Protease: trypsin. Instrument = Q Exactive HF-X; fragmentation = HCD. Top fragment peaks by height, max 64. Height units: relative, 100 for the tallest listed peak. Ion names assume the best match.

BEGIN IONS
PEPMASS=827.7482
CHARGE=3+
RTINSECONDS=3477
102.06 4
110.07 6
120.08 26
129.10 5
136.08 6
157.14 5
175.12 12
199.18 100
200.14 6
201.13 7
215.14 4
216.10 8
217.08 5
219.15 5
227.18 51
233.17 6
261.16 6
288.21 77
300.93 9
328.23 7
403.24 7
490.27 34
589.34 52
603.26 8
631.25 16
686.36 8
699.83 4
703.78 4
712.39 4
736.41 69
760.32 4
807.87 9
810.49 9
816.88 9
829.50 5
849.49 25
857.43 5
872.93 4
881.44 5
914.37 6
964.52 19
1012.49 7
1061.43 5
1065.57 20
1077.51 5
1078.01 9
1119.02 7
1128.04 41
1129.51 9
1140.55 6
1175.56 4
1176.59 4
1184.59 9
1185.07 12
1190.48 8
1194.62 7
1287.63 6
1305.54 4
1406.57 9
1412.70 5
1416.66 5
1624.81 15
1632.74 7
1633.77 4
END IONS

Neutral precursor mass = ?
Taking the proton mass 1.00728 off the m/z and then multiplying by 3 gives 2480.223 Da.

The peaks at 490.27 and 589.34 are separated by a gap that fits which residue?
The interval measures 99.07 and matches valine (V), residue mass 99.07.

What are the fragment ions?
175.12 = y1 +R, 288.21 = y2 +L, 403.24 = y3 +D, 490.27 = y4 +S, 589.34 = y5 +V, 736.41 = y6 +F, 849.49 = y7 +L, 964.52 = y8 +D, 1065.57 = y9 +T, 1194.62 = y10 +E, 1624.81 = y14, 881.44 = y15^2+ +H, 1077.51 = y18^2+ +NYD, 1128.04 = y19^2+ +T, 227.18 = b2 +IL, 328.23 = b3 +T, 857.43 = b7, 1140.55 = b10 +PDA, 1416.66 = b12 +FE, 1632.74 = b14 +TD, 816.88 = b14^2+, 872.93 = y15-17^2+, 1119.02 = y19-18^2+, 1175.56 = y20-18^2+, 699.83 = b12-18^2+, 807.87 = b14-18^2+, 199.18 = a2, 215.14 = int. LT, 216.10 = int. TN, 217.08 = int. TD, 233.17 = int. LF-28, 261.16 = int. LF, 102.06 = imm. E, 110.07 = imm. H, 120.08 = imm. F, 136.08 = imm. Y, 1078.01 = y18^2+ iso1

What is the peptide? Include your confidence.
1. ILTNYDHPDAFETDLFVSDLR 99%